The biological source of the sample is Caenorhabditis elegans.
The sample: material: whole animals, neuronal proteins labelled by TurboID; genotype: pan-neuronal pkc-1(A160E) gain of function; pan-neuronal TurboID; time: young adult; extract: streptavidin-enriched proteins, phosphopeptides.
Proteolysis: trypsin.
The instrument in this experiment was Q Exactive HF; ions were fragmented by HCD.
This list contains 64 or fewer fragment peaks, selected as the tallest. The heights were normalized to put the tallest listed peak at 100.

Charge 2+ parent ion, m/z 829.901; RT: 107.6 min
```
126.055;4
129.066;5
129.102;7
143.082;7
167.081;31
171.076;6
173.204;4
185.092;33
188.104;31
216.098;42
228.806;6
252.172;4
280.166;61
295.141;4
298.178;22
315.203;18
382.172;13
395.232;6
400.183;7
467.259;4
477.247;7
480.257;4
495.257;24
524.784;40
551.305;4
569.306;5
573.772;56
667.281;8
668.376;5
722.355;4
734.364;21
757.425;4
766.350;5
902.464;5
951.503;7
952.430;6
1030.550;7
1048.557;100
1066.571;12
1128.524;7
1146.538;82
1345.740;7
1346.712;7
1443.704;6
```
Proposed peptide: NTPSLPPWVAGGS[Phospho]PAK (99%)
Molecular formula: C72H112N19O24P
Theoretical neutral mass: 1657.7865 Da
Explained intensity: 77%
Backbone bonds with an ion: 7 of 15
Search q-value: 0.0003
Source protein: T-complex protein 11-like protein 1 (CELE_M05D6.2, G5ECL1)
Neutral mass: 1657.787 Da
Matched peaks: int. AG (129.066), y1-H2O (129.102), int. PS-H2O (167.081), int. PS (185.092), a2 (188.104), b2 (216.098), b3-H2O (295.141), y3-NH3 (298.178), y3 (315.203), b4-H2O (382.172), int. PSLP (395.232), b4 (400.183), b5-H2O (495.257), y11-H3PO4++ (524.784), y7-H3PO4 (569.306), y11++ (573.772), y7 (667.281), y8-H3PO4 (668.376), y14++ (722.355), y8 (766.350), y10-H3PO4 (951.503), y9 (952.430), y11-H3PO4 (1048.557), y11-H2O (1128.524), y11 (1146.538), y14 (1443.704)